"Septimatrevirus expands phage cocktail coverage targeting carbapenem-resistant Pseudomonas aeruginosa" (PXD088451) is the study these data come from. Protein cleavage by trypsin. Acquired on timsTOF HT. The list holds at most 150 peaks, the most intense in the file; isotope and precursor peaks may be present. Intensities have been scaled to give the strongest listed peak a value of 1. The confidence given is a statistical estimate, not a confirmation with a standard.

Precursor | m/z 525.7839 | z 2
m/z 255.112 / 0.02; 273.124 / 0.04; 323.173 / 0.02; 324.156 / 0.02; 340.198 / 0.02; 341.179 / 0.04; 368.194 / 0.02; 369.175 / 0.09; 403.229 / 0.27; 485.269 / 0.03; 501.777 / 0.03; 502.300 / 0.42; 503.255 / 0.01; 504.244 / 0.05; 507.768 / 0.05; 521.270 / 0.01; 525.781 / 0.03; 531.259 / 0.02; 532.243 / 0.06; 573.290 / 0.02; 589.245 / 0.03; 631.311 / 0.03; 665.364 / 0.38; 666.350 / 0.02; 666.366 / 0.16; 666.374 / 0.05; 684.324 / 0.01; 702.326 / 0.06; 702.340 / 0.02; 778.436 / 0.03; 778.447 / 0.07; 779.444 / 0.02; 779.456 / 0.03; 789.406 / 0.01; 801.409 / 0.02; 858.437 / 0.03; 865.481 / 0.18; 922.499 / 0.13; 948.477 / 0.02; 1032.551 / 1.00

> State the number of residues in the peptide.
9 amino acid residues.

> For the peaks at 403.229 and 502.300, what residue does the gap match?
The residue matching the gap of 99.071 is valine (V), residue mass 99.068.

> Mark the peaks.
y3 +LDR at 403.229; y4 +V at 502.300; y5 +Y at 665.364; y6 +L at 778.447; y7 +S at 865.481; y8 +G at 922.499; b3 +QGS at 273.124; y4-NH3 at 485.269; b3-H2O at 255.112; b4-H2O at 368.194; b4-NH3 at 369.175; b5-H2O at 531.259; b5-NH3 at 532.243; b6-NH3 at 631.311; b8-H2O at 858.437; p++ at 525.781; y5 isotope at 666.366; y5 isotope at 666.374; y6 isotope at 779.444; y6 isotope at 779.456

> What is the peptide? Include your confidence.
QGSLYVLDR
Confidence: 99%
Alternative assignments: none close

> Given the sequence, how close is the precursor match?
Theoretical m/z = 525.7826, thus error = +2.6 ppm.

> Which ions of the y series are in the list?
y3, y4, y5, y6, y7 and y8.

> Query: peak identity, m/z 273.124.
It is b3 at m/z 273.124: the first 3 residues (QGS), charge 1+.